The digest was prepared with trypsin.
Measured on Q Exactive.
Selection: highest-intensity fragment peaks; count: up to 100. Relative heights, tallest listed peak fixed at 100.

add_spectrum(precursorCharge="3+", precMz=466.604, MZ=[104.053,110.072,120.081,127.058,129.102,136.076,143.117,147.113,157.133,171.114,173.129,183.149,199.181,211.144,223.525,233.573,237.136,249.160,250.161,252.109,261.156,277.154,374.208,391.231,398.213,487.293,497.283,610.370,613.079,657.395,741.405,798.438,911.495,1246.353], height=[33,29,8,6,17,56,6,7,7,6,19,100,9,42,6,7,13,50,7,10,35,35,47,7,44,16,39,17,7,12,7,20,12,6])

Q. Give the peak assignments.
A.
- y1, 147.113
- y2, 261.156
- y3, 398.213
- y4, 497.283
- y5, 610.370
- y6, 741.405
- y7, 798.438
- b2, 211.144
- b3, 374.208
- b4, 487.293
- b6, 657.395
- y1-H2O, 129.102
- a2, 183.149
- int LG-CO, 143.117
- int LG, 171.114
- int VH, 237.136
- int IY-CO, 249.160
- int HN, 252.109
- int IY, 277.154
- Imm-M, 104.053
- Imm-H, 110.072
- Imm-Y, 136.076

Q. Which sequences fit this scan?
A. PIYILGMIVHNK - high, 99%

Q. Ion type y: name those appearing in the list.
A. y1, y2, y3, y4, y5, y6 and y7.